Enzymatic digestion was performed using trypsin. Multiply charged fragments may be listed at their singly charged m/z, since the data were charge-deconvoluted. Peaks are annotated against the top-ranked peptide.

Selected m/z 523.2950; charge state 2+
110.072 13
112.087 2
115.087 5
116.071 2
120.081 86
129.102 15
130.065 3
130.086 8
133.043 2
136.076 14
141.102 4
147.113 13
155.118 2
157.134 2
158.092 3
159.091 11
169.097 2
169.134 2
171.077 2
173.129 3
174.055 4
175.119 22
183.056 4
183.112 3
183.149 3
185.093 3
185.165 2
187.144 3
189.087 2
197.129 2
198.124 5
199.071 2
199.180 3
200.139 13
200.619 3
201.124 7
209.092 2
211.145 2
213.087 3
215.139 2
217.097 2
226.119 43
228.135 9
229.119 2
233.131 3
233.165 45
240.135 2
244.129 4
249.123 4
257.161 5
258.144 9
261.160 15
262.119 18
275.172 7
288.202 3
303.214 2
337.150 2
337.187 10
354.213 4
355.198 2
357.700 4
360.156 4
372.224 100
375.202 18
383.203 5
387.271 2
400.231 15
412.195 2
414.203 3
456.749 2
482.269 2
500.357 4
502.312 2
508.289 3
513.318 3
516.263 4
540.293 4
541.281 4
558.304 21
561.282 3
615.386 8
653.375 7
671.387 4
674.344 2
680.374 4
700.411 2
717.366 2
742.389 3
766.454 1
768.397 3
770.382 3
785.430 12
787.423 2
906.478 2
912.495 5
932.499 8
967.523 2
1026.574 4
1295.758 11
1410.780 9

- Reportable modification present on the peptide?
  No modifications to list.

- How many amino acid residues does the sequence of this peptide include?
  8 amino acid residues.

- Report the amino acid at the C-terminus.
  K, that is, lysine.

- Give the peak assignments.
  y1 +K 147.113; y2 +Q 275.172; y3 +P 372.224; y4 +W 558.304; y5 +I 671.387; y6 +N 785.430; y7 +F 932.499; b2 +IF 261.160; b3 +N 375.202; y1-H2O 129.102; y1-NH3 130.086; y2-H2O 257.161; y2-NH3 258.144; y3-H2O 354.213; y3-NH3 355.198; y4-H2O 540.293; y4-NH3 541.281; y6-NH3 768.397; a2 233.165; int PQ-CO 198.124; int NI-CO 200.139; int PQ 226.119; int NI 228.135; int FN 262.119; int WPQ 412.195; int FNIW 561.282; imm(F) 120.081; imm(W) 159.091

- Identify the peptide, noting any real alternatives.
  IFNIWPQK - near certain, 99%

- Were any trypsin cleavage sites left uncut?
  None.

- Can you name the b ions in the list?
  b2 and b3.